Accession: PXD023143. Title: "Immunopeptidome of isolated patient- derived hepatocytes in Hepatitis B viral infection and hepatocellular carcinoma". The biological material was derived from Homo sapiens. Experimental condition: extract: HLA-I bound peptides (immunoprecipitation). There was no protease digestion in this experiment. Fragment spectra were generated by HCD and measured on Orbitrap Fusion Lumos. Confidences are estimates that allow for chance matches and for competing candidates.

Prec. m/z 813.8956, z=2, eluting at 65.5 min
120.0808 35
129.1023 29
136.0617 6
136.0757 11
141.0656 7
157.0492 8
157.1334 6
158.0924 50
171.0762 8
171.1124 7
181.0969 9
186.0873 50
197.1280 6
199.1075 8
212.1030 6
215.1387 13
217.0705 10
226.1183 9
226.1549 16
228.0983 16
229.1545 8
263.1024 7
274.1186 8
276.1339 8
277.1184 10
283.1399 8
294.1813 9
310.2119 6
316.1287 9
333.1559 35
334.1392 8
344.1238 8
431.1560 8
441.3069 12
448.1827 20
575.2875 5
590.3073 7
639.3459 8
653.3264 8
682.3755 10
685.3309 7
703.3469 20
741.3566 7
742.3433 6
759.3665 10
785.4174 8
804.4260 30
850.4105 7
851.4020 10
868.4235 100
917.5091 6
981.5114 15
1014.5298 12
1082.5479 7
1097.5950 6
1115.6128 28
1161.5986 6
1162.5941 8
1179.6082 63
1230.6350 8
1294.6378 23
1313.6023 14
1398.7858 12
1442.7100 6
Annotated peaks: y7 at 868.42; y8 +L at 981.51; y9 +T at 1082.55; y10 +P at 1179.61; y10(2+) at 590.31; y11 +D at 1294.64; b2 +NA at 186.09; b3 +F at 333.16; b4 +D at 448.18; b7 +PTL at 759.37; y2-H2O at 276.13; y2-NH3 at 277.12; y7-CH4SO at 804.43; y7-H2O at 850.41; y7-NH3 at 851.40; y8-CH4SO at 917.51; y10-CH4SO at 1115.61; y10-H2O at 1161.60; y11-CH4SO at 1230.64; b3-NH3 at 316.13; b4-NH3 at 431.16; b7-H2O at 741.36; b7-NH3 at 742.34; a2 at 158.09; internal-PT-CO at 171.11; internal-PT-H2O at 181.10; internal-TL-H2O at 197.13; internal-PT at 199.11; internal-TL at 215.14; internal-PK at 226.15; internal-FD at 263.10; internal-AFD at 334.14; internal-PKTM[+15.9949]T at 575.29; internal-PKTM[+15.9949]TQ at 703.35; Imm-F at 120.08; y10-H2O+i at 1162.59
Sequence: NAFDPTLPKTM[+15.9949]TQF, probability 0.90
Modified residues: oxidation on M11; Intensity explained: 71%; Bonds covered: 6 of 13; Observed mass: 1625.777 Da; Order not fixed by the main ion series: N1-A2, P8-F14